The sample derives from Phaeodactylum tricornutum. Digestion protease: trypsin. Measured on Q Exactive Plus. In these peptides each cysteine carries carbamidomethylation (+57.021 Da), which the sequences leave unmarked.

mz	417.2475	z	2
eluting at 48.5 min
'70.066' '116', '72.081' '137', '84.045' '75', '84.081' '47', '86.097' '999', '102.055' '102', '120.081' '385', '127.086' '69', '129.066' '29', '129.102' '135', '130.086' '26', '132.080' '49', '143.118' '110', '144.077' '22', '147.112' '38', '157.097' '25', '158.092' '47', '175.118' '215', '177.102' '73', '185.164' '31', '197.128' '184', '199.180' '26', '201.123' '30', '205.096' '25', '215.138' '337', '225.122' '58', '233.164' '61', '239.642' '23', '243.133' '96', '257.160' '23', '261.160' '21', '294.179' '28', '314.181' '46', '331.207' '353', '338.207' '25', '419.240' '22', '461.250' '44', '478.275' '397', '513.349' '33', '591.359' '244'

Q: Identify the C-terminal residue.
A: R = arginine.

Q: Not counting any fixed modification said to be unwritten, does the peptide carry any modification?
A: No modification to report.

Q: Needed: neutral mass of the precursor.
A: 832.480 Da, obtained as 2 × (m/z − 1.00728).

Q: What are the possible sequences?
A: ELLFGVR
Chance of being right: 98%

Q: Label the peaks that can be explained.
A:
ion	m/z
imm V	72.081
imm E-H2O	84.045
imm L/I	86.097
a1	102.055
imm F	120.081
internal GV-CO	129.102
internal GV	157.097
y1-NH3	158.092
y1	175.118
internal FG-CO	177.102
internal FG	205.096
a2	215.138
b2-H2O	225.122
internal LF-CO	233.164
y4^2	239.642
b2	243.133
y2-NH3	257.160
internal LF	261.160
y3-NH3	314.181
y3	331.207
b3-H2O	338.207
y4-NH3	461.250
y4	478.275
y5	591.359

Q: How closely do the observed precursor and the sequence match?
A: The theoretical value, m/z 417.2476, yields a relative error of -0.3 ppm.